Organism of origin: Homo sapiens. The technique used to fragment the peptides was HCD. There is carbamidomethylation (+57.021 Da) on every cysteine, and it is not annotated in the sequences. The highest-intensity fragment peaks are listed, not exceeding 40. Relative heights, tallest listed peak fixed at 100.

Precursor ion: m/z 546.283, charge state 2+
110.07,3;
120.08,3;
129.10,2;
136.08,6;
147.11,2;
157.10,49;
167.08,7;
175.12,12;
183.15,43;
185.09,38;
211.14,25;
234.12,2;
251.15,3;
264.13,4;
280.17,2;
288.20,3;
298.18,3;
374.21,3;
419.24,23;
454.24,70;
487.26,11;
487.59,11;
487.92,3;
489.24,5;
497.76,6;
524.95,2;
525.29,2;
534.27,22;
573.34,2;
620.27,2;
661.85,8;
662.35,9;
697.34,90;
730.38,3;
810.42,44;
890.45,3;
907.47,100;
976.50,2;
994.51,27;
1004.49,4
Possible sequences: {"PSPLYDMLR": 0.99}
Chemical formula: C49H78N12O14S
Intensity explained: 89%
Bonds covered: 8 of 8
Source protein: Protein Mdm4 (MDM4, O15151)
Protein positions: 95-103
Species: Homo sapiens
Precursor neutral mass: 1090.551 Da
Stretches of unproven order: none
Assigned peaks: 175.12 y1; 288.20 y2; 419.24 y3; 534.27 y4; 697.34 y5; 810.42 y6; 907.47 y7; 454.24 y7^2+; 994.51 y8; 497.76 y8^2+; 185.09 b2; 890.45 y7-17; 976.50 y8-18; 167.08 b2-18; 264.13 b3-18; 157.10 a2; 183.15 internal PL-28; 211.14 internal PL; 280.17 internal SPL-18; 298.18 internal SPL; 374.21 internal PLY; 489.24 internal PLYD; 620.27 internal PLYDM; 136.08 imm Y